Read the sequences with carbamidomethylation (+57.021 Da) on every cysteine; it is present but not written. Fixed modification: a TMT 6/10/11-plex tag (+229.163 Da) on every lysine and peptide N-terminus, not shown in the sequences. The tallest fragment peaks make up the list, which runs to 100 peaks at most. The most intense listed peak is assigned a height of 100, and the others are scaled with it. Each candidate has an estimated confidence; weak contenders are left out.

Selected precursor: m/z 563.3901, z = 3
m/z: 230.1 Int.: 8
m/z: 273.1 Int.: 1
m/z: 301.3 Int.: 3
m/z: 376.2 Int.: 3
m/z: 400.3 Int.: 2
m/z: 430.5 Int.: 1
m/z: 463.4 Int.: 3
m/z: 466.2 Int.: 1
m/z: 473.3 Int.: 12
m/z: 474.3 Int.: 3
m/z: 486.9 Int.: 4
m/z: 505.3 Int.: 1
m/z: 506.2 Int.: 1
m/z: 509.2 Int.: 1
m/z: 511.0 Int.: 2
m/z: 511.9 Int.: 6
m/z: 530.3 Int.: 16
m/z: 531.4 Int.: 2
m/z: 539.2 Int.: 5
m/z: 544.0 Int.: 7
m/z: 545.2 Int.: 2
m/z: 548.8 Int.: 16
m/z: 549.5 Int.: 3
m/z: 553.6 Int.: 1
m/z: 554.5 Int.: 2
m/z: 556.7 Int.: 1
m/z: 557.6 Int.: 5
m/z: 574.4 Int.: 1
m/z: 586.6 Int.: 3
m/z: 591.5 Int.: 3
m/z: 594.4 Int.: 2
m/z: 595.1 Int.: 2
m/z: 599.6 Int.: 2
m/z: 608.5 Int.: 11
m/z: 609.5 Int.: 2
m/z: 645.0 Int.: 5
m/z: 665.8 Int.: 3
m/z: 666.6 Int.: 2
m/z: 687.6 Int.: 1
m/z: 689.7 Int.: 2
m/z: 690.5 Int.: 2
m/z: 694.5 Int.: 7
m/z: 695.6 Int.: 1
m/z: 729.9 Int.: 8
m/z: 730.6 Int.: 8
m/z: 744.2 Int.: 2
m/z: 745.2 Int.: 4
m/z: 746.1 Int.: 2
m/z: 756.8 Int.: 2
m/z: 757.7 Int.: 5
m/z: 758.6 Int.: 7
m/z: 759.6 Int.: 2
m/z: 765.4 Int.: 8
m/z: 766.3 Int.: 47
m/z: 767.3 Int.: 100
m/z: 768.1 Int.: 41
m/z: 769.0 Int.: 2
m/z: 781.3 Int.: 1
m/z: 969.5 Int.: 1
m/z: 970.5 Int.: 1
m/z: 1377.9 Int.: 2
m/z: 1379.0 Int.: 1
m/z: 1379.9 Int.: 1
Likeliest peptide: AVKKTPK, 99%
Modified residues: only the fixed ones; Calculated monoisotopic mass: 1687.1532 Da; Matched intensity: 17%; Protein match: Histone H1.5 (H1-5, P16401); Location: 151-157; Neutral mass: 1687.148 Da
Ion assignments: 301.3 = b1, 376.2 = y1, 400.3 = b2, 463.4 = y6^3, 473.3 = y2, 474.3 = y2 isotope, 548.8 = b4-H2O^2, 599.6 = b5-H2O^2, 608.5 = b5^2, 645.0 = y5^2, 694.5 = y6^2, 757.7 = b3

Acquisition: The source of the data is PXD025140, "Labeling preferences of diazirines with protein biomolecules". The analysed material came from Homo sapiens. The sample: strain: SK-N-SH; material: cells; extract: streptavidin enrichment of probe-labelled proteins, tryptic peptides; fraction: fraction 4. The proteins had been digested by trypsin. These are CID spectra acquired on Orbitrap Fusion. Fragment m/z values are accurate only to about 0.5.